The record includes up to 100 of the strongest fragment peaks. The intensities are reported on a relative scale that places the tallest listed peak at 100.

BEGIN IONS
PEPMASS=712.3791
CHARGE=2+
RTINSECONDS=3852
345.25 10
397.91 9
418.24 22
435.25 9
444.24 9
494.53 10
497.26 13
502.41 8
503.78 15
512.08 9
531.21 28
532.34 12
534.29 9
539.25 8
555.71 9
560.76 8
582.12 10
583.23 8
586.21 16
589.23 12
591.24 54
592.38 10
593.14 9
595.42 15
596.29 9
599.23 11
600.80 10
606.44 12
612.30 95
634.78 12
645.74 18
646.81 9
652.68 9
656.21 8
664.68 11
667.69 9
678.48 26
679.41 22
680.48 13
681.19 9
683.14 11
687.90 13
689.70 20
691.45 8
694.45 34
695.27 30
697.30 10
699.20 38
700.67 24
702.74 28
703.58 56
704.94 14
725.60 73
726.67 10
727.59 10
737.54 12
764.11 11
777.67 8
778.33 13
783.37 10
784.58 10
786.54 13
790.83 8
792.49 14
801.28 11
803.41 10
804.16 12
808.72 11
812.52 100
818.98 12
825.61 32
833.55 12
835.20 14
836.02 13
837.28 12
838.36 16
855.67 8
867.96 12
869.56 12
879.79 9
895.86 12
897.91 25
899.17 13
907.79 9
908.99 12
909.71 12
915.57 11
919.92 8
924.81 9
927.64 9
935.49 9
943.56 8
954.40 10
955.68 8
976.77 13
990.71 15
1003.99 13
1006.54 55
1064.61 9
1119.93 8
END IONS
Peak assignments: 418.24 b3; 444.24 y4; 497.26 b4-H2O or y5-H2O; 586.21 b5; 612.30 y6; 699.20 b6; 703.58 precursor-H2O^2; 725.60 y7; 726.67 y7 13C; 812.52 b7; 838.36 y8; 1006.54 y10
Likeliest peptide: [+42.0106]-M[+15.9949]DLPALLPAPTAR
Probability: 0.99
Mods: acetylation on the N-terminus and oxidation on M1 | Monoisotopic mass: 1422.7541 Da | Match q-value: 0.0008 | Protein match: Zinc finger protein ZXDC (ZXDC, Q2QGD7) | Taxon: Homo sapiens | Measured neutral mass: 1422.744 Da

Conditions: Sample source (organism): Homo sapiens. The protease used was trypsin. Instrument: LTQ Orbitrap Velos; fragmentation: CID. MS2 resolution: low (0.5 m/z tolerance).